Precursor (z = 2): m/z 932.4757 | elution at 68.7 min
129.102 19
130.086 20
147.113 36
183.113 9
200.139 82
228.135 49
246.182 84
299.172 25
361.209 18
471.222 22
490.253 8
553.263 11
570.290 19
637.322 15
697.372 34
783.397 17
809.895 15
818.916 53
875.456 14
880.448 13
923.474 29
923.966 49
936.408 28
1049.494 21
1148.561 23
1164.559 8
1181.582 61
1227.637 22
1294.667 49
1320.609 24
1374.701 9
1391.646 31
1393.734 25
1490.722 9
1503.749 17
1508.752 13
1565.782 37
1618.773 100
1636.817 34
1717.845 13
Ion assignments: 147.113 is y1 +K | 246.182 is y2 +V | 361.209 is y3 +D | 490.253 is y4 +E | 637.322 is y5 +F | 1181.582 is y10 | 1294.667 is y11 +I | 1393.734 is y12 +V | 697.372 is y12++ | 1508.752 is y13 +D | 1565.782 is y14 +G | 783.397 is y14++ | 1636.817 is y15 +A | 818.916 is y15++ | 875.456 is y16++ +L | 228.135 is b2 +NL | 299.172 is b3 +A | 471.222 is b5 +GD | 570.290 is b6 +V | 1227.637 is b12 | 1374.701 is b13 +F | 1503.749 is b14 +E | 1618.773 is b15 +D | 809.895 is b15++ | 1717.845 is b16 +V | 129.102 is y1-H2O | 130.086 is y1-NH3 | 1164.559 is y10-NH3 | 553.263 is b6-NH3 | 200.139 is a2 | 923.474 is precursor-H2O++ | 923.966 is precursor-NH3++
Matches: {"NLAGDVIGTRTEFEDVK": "almost certain, 99%"}
Modified residues: none | Chemical formula: C80H130N22O29 | Precursor error: -0.3 ppm | Intensity explained: 86% | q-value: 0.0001 | Observed mass: 1862.937 Da | Residues whose order the peaks leave open: G8-E12

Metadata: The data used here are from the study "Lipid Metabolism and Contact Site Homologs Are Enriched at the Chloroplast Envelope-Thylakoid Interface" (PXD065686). Derived from Lathyrus oleraceus. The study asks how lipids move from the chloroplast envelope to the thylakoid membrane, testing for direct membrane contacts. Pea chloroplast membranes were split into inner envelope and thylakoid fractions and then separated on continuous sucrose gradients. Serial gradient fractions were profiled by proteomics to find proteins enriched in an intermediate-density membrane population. The sample: material: chloroplast membrane fraction; extract: sucrose gradient membrane fraction, in-gel tryptic digest. The digestion used trypsin. Spectra were acquired on Orbitrap Eclipse.